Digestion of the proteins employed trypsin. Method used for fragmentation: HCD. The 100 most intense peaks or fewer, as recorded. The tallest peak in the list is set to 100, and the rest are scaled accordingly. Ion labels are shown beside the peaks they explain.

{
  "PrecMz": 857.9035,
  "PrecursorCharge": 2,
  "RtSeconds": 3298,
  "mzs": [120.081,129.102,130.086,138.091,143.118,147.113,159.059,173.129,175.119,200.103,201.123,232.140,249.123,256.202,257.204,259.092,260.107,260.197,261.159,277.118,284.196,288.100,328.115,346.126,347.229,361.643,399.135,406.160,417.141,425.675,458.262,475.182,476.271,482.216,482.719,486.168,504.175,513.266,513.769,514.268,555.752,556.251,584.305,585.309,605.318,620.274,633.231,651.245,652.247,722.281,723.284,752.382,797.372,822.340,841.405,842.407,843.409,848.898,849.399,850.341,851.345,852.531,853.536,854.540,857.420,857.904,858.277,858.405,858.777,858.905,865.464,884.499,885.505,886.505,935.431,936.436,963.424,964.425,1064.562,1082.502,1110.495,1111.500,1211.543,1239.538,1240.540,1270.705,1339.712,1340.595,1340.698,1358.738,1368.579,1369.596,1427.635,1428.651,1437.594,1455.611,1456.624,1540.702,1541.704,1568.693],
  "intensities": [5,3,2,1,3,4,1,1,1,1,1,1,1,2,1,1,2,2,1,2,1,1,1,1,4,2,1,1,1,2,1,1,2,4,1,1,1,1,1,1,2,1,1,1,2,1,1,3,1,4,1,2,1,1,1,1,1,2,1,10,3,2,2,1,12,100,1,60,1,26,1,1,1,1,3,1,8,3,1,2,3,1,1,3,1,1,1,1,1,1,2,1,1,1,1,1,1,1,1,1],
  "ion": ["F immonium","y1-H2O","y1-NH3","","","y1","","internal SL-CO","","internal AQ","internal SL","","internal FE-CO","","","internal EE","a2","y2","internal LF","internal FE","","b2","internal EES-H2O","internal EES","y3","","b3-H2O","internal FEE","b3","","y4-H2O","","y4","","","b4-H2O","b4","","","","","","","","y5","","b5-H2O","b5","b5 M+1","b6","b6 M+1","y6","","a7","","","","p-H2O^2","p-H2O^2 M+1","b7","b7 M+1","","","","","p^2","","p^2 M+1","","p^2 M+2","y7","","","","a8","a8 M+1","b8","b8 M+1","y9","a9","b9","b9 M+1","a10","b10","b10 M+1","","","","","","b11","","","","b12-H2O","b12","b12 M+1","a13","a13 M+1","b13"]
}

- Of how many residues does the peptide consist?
  Residues: 14.

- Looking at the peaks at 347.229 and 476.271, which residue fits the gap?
  A gap of 129.042 fits glutamate (E), residue mass 129.043.

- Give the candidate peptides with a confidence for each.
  {"[Acetyl]-MNESFAQLFEESLK": "firm"}

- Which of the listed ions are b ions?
  b2, b3, b4, b5, b6, b7, b8, b9, b10, b11, b12 and b13.

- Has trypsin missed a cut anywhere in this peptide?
  No.